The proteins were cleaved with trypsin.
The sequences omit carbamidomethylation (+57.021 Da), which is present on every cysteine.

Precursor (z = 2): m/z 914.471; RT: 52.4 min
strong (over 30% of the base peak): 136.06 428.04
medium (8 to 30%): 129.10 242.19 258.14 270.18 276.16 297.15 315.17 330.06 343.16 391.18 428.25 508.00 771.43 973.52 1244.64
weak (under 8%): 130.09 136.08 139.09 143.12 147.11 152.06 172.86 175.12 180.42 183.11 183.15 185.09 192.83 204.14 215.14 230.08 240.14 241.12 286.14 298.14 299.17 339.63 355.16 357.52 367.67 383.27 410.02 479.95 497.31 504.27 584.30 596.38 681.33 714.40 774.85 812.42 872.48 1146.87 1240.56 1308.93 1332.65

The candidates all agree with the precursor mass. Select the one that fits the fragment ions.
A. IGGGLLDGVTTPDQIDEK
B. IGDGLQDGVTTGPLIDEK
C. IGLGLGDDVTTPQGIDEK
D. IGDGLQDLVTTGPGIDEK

B - IGDGLQDGVTTGPLIDEK. For the b and y ions, the match counts are 4 for A, 12 for B, 4 for C and 9 for D.

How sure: firm
Peak labels:
- y1-H2O, 129.10
- y1-NH3, 130.09
- a2, 143.12
- y1, 147.11
- GDG internal, 230.08
- a3, 258.14
- y2, 276.16
- b3, 286.14
- GLQ internal, 299.17
- a4, 315.17
- b4, 343.16
- y3, 391.18
- y4, 504.27
- b6, 584.30
- b7-H2O, 681.33
- y6, 714.40
- y7, 771.43
- y8, 872.48
- y9, 973.52
- y12, 1244.64